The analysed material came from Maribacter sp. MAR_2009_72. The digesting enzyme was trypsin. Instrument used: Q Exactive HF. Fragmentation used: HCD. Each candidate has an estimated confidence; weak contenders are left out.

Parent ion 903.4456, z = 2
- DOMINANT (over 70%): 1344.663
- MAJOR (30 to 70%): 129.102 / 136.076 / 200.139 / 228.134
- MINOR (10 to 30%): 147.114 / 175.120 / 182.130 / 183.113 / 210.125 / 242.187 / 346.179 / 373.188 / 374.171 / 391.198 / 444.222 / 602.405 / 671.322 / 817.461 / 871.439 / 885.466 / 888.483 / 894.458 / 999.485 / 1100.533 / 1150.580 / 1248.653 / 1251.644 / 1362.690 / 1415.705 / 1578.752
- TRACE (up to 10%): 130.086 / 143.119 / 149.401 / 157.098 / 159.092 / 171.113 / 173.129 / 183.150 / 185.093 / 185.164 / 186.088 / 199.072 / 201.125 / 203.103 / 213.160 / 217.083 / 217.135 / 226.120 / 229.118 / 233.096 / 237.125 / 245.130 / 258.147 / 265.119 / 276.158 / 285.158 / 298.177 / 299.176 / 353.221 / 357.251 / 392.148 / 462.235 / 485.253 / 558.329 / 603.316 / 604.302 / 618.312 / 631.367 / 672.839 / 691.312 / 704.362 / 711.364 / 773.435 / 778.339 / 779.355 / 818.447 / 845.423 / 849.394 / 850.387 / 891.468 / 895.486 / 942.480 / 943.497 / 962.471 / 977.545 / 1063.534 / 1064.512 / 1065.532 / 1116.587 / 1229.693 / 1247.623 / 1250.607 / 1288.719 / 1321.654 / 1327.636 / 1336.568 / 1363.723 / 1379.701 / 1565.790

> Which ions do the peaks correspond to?
* 175.120 = y1 +R
* 485.253 = y3 +YF
* 671.322 = y5 +GE
* 871.439 = y7 +SI
* 942.480 = y8 +A
* 999.485 = y9 +G
* 1100.533 = y10 +T
* 1247.623 = y11 +F
* 1344.663 = y12 +P
* 672.839 = y12++
* 1415.705 = y13 +A
* 1578.752 = y14 +Y
* 228.134 = b2 +QV
* 391.198 = b3 +Y
* 462.235 = b4 +A
* 1321.654 = b13
* 1327.636 = y12-NH3
* 210.125 = b2-H2O
* 373.188 = b3-H2O
* 374.171 = b3-NH3
* 444.222 = b4-H2O
* 200.139 = a2
* 894.458 = prec-H2O++
* 143.119 = internal IG-CO
* 171.113 = internal IG
* 173.129 = internal SI-CO
* 183.113 = internal SI-H2O
* 201.125 = internal SI
* 217.135 = internal PF-CO
* 245.130 = internal PF
* 258.147 = internal SIG
* 346.179 = internal PFT
* 136.076 = Y immonium

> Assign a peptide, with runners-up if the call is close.
QVYAPFTGASIGEYFR 0.99

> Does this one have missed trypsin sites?
Zero missed sites.

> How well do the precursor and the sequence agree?
Calculated m/z: 903.4465; error: -1.0 ppm.